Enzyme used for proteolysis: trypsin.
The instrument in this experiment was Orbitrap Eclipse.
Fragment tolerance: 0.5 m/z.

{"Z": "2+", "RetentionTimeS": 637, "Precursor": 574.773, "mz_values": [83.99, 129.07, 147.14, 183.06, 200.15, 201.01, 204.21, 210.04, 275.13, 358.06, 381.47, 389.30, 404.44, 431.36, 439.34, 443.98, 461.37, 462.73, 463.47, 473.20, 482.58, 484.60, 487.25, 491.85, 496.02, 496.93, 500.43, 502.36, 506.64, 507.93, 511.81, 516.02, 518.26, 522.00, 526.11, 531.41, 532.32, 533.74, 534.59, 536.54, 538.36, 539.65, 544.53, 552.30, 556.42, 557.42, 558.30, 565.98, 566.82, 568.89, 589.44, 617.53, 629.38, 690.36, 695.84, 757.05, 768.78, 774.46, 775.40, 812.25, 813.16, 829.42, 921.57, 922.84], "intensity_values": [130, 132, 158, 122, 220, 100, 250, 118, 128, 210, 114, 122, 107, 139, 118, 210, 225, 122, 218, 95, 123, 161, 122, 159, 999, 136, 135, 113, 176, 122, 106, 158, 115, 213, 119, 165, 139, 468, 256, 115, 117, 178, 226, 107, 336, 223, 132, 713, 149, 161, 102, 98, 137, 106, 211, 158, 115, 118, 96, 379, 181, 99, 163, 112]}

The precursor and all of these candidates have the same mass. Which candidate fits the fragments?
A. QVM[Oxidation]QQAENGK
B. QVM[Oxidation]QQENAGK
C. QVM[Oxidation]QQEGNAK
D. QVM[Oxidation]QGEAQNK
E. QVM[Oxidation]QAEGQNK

Result: B, QVM[Oxidation]QQENAGK. b and y ions matched: 6 for A, 8 for B, 6 for C, 6 for D and 5 for E.

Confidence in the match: almost certain
Explained peaks:
129.07: y1-H2O
147.14: y1
200.15: a2
204.21: y2
210.04: b2-H2O
275.13: y3
358.06: b3-NH3
389.30: y4
461.37: y8²⁺
518.26: y5
565.98: precursor-H2O²⁺
774.46: y7
921.57: y8